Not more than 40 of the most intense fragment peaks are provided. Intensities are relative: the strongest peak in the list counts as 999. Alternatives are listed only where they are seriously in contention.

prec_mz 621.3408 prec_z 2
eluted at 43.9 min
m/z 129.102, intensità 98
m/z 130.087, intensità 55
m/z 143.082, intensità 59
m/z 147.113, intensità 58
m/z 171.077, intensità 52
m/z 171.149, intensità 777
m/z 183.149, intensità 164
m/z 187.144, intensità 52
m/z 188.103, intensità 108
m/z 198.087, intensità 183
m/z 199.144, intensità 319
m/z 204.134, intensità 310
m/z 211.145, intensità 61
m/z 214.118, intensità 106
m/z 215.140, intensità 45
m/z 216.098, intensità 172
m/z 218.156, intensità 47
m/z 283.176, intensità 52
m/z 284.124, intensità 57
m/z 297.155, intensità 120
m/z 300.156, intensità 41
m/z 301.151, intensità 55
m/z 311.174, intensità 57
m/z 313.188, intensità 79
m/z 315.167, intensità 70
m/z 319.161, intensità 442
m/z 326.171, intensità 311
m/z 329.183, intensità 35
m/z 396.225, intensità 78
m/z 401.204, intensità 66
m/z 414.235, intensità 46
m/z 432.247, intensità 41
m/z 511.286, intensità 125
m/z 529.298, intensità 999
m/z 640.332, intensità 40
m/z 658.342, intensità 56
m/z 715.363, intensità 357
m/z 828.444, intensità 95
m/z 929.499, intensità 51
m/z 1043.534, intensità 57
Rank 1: VVNTLGEPIDGK, 99%
PTMs: none
Molecular formula: C54H92N14O19
Calculated monoisotopic mass: 1240.6663 Da
Precursor mass error: +0.6 ppm
Bonds covered: 10 of 11
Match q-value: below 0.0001
Taxon: Proteus mirabilis
Measured neutral mass: 1240.667 Da
Residues whose order the peaks leave open: none
Assigned peaks: 147.113 y1; 204.134 y2; 319.161 y3; 432.247 y4; 529.298 y5; 658.342 y6; 715.363 y7; 828.444 y8; 929.499 y9; 1043.534 y10; 199.144 b2; 313.188 b3; 414.235 b4; 129.102 y1-H2O; 130.087 y1-NH3; 301.151 y3-H2O; 511.286 y5-H2O; 640.332 y6-H2O; 396.225 b4-H2O; 171.149 a2; 183.149 internal PI-CO; 187.144 internal TL-CO; 188.103 internal NT-CO; 198.087 internal NT-H2O; 211.145 internal PI; 214.118 internal VN; 215.140 internal TL; 216.098 internal NT; 284.124 internal GEP; 297.155 internal VNT-H2O; 300.156 internal LGE; 311.174 internal NTL-H2O; 315.167 internal VNT; 326.171 internal PID; 329.183 internal NTL; 401.204 internal TLGE

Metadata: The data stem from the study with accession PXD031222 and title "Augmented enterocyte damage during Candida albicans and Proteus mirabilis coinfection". Species listed for the study: Candida albicans and Proteus mirabilis HI4320. Sample details: strain: HI4320; medium: KBM cell culture medium; treatment: none (unconditioned medium); time: 5 h. Proteolytic enzyme: trypsin. Spectrometer: Q Exactive HF.